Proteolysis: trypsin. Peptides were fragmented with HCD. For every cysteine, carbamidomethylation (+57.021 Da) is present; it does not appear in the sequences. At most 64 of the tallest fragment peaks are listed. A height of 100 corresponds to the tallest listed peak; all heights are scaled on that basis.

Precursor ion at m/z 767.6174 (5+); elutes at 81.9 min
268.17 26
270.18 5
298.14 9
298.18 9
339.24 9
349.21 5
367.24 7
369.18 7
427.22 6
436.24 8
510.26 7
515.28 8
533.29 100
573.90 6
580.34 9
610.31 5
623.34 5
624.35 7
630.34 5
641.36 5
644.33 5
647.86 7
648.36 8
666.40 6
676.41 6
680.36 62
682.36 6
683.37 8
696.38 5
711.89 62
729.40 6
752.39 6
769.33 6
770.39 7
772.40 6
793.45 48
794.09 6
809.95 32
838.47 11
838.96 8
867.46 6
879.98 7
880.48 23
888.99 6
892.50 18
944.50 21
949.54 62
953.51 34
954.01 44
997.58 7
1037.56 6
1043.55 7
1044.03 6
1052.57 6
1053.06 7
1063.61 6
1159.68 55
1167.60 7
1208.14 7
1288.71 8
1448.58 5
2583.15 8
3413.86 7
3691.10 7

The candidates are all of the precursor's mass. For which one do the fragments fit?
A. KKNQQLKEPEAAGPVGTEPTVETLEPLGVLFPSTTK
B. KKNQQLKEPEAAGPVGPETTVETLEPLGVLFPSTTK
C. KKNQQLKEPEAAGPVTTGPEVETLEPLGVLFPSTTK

A fits best.

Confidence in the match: 99%
Marked peaks: 533.29: y5+, 680.36: y6+, 711.89: b13++, 949.54: y9+, 1159.68: y11+, 793.45: y7+, 954.01: b18++ M+1, 953.51: b18++, 809.95: b15++, 268.17: int(PLG), 880.48: b17-NH3++, 944.50: b18-H2O++, 892.50: y8+, 838.47: b16++, 580.34: y11++, 298.14: int(PEA), 298.18: int(PTV), 648.36: b11++ M+1, 683.37: b12++, 1288.71: y12+, 436.24: y4+, 515.28: y5-H2O+, 1208.14: b23-H2O++, 879.98: b17-H2O++, 1043.55: b20-H2O++, 367.24: int(PLGV), 997.58: b8+, 647.86: b11++, 888.99: b17++, 1052.57: b20++, 1044.03: b20-NH3++, 349.21: y3+, 270.18: int(LGV)